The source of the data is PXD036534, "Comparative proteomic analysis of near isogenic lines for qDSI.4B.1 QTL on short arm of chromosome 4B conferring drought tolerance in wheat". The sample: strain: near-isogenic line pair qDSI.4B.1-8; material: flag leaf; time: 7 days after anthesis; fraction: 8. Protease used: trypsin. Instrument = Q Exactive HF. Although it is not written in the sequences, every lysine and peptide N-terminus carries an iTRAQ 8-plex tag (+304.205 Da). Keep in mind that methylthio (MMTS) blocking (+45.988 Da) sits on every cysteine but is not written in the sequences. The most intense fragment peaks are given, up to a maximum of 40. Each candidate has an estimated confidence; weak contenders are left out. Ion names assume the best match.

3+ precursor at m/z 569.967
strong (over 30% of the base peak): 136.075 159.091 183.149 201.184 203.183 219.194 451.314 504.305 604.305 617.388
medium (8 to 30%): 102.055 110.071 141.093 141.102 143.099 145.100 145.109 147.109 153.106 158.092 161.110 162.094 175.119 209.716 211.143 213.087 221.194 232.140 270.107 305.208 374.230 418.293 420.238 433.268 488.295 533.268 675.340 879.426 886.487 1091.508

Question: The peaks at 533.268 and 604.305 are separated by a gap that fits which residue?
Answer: Measured gap 71.037 versus residue mass 71.037: a match to alanine (A).

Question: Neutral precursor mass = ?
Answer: From (m/z − 1.00728) × 3 we get 1706.879 Da.

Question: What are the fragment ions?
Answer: y1 175.119, y2 232.140, y5 533.268, y6 604.305, y7 675.340, y9 879.426, y11 1091.508, b2 433.268, b3 504.305, b4 617.388, b7 886.487, y1-NH3 158.092, int(PDG) 270.107, Imm-E 102.055

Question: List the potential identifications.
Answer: GAALPDGFAAATEGR
Assignment confidence: 99%